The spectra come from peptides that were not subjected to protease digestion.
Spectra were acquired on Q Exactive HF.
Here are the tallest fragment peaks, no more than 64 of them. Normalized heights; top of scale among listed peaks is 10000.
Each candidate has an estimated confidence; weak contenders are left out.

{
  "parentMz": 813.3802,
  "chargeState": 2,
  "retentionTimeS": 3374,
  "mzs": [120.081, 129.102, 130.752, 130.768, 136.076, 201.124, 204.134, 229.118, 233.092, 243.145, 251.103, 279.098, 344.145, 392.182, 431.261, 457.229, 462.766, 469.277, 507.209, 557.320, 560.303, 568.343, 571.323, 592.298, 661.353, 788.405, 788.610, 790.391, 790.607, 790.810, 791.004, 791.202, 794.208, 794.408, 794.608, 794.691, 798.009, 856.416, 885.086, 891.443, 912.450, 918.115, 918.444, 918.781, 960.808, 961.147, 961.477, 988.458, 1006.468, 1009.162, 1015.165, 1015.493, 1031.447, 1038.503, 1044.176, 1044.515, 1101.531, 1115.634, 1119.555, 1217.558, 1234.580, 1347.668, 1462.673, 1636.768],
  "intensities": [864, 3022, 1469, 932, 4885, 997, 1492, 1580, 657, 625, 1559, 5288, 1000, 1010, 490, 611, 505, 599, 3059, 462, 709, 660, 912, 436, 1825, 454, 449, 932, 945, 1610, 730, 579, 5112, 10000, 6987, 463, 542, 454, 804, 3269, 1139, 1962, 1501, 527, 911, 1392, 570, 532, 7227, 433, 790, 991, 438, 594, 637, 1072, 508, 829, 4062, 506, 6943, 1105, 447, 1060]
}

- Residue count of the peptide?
  14 residues.

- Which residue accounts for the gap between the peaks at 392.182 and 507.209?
  gap=115.027; residue=aspartate (D); residue mass=115.027

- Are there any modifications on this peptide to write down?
  Nope.

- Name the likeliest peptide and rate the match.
  YDIDLDTETEQVKG (prob. 99%)

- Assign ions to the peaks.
  1006.47: y9
1234.58: y11
279.10: b2
136.08: imm. Y
1119.56: y10
891.44: y8
507.21: b4
661.35: y6
229.12: DI internal
251.10: a2
204.13: y2
1347.67: y12
392.18: b3
344.15: DID internal
201.12: DI-CO internal
790.39: y7
560.30: y5
457.23: DIDL internal
988.46: y9-H2O
1217.56: y11-NH3
431.26: y4

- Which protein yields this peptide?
  Monofunctional C1-tetrahydrofolate synthase, mitochondrial (MTHFD1L, Q6UB35), residues 963 to 976.

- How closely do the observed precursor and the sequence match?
  m/z calculated: 813.3807. Resulting error: -0.6 ppm.

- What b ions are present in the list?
  b2, b3 and b4.

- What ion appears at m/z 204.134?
  The ion y2 accounts for m/z 204.134: the last 2 residues (KG), charge 1+.